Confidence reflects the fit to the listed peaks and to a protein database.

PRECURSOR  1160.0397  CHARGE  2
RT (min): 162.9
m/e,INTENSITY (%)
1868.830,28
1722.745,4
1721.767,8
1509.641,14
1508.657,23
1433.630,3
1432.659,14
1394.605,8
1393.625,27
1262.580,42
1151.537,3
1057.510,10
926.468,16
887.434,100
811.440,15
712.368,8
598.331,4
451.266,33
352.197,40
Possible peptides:
- ITHVFNVDMPYDPESYVHR	90%
Modified residues: none
Calculated mass: 2318.0790 Da
Error: -6.1 ppm
Bond coverage: 8 of 18
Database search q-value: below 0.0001
Protein: ATP-dependent RNA helicase DeaD (deaD, Q88LR1)
Taxon: Pseudomonas putida
Order taken from the database: I1-H3, P10-D12, P13-R19
Fragment matches:
ion	m/z
b3	352.197
b4	451.266
b5	598.331
b6	712.368
b7	811.440
y7	887.434
b8	926.468
b9	1057.510
prec-NH3²⁺	1151.537
y10	1262.580
y11	1393.625
b12	1432.659
y12	1508.657
y14	1721.767
y15	1868.830

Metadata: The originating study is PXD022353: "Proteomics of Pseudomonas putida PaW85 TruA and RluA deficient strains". Derived from Pseudomonas putida KT2440. Conditions of this sample: strain: PaW85 (KT2440 isogenic); material: whole cells; genotype: wild type; medium: M9 glucose + casamino acids; time: mid-log phase. Protease for the digest: trypsin. The peptides were measured on LTQ Orbitrap XL.